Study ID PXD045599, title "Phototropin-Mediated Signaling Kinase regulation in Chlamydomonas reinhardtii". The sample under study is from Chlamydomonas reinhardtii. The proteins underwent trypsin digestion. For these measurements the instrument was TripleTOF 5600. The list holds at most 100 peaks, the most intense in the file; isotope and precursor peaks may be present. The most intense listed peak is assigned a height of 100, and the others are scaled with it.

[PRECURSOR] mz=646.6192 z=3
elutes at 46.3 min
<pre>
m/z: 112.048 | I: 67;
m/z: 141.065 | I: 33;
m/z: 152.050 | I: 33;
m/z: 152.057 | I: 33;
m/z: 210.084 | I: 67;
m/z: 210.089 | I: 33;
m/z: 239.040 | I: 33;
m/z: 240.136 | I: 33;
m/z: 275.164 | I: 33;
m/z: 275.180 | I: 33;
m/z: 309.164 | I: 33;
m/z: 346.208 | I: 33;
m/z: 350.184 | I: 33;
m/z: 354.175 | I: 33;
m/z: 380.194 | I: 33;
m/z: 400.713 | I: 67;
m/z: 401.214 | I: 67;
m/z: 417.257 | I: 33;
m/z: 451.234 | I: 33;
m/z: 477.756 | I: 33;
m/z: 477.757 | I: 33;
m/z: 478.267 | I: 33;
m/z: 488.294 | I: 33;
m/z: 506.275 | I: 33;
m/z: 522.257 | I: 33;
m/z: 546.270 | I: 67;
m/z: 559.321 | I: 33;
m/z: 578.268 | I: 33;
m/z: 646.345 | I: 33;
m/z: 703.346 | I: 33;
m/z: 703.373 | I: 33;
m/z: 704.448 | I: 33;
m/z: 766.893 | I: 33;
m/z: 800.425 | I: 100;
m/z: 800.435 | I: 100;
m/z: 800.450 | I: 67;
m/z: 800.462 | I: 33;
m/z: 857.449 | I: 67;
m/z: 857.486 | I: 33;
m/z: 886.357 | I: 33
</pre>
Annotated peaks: 346.208 -> y4; 559.321 -> y7 +AAA; 703.373 -> y9 +GS; 800.425 -> y10 +P; 400.713 -> y10++; 857.449 -> y11 +G; 477.756 -> y12++ +P; 766.893 -> y20++; 239.040 -> b2 +S[+79.9663]A; 141.065 -> b2-H3PO4; 886.357 -> b11-H3PO4; 240.136 -> int. PAA; 354.175 -> int. PAAGG; 401.214 -> y10++ isotope
Putative IDs:
1) S[+79.9663]AS[+79.9663]PPAAGGAGPGPGSAAAAAGK (90%)
Theoretical neutral mass: 1936.8081 Da
Matched intensity: 37%
Cleavages seen: 8 of 22
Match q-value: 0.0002
From protein: Uncharacterized protein (CHLRE_04g217750v5, A0A2K3DTD7)
Protein positions: 172-194
Species: Chlamydomonas reinhardtii
Measured neutral mass: 1936.836 Da
Order taken from the database: S1-A2, P4-G11, G15-S16, A20-K23